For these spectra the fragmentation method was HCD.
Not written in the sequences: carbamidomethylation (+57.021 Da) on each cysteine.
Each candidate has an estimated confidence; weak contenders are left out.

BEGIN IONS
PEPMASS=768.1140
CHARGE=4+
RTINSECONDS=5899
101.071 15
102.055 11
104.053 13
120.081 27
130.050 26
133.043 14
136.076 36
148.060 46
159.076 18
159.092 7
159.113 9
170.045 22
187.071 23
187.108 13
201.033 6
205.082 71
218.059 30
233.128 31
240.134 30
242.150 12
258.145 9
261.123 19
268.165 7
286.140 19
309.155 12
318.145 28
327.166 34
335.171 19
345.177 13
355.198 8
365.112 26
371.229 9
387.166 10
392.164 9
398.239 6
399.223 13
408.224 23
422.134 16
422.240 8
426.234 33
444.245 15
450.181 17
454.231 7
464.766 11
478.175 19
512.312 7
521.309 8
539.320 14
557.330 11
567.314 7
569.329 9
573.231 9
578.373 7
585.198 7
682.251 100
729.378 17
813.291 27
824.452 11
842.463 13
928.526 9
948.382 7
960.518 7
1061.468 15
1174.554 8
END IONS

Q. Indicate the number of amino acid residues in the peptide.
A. 29 residues in total.

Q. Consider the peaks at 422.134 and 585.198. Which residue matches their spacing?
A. The residue mass of tyrosine (Y) is 163.063, which matches the gap of 163.064.

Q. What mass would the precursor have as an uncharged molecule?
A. 3068.427 Da. Working: subtract the proton mass 1.00728 from the m/z, then multiply by 4.

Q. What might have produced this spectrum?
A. ASVSVLGDILGSAM(ox)QNTQNLLQMPYGCGE
Reliability: 90%
Runners-up: ASVSVLGDILGSAMQNTQNLLQM(ox)PYGCGE, probability 5%
The fragments leave the site open.

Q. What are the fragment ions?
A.
immonium Q 101.071
immonium E 102.055
immonium M 104.053
y1-H2O 130.050
immonium C(cam) 133.043
immonium Y 136.076
y1 148.060
b2 159.076
int(SV-CO) 159.113
y2-H2O 187.071
int(SV) 187.108
y2 205.082
int(GC) 218.059
int(PY-CO) 233.128
b3-H2O 240.134
int(LQ) 242.150
b3 258.145
int(PY) 261.123
int(LGD) 286.140
int(PYG) 318.145
b4-H2O 327.166
b4 345.177
y3 365.112
int(ILGS) 371.229
int(MPY) 392.164
int(LGDI) 399.223
y4 422.134
b5-H2O 426.234
b5 444.245
int(PYGC) 478.175
b6-H2O 539.320
b6 557.330
y5 585.198
y6 682.251
b8 729.378
y7 813.291
b9-H2O 824.452
b9 842.463

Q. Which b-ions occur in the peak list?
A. b2, b3, b4, b5, b6, b8 and b9.

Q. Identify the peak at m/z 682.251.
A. The signal at m/z 682.251 corresponds to y6, namely the last 6 residues (PYGCGE), charge 1+.

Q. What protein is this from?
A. Alpha-2-macroglobulin (A2M, P01023), residues 946 to 974.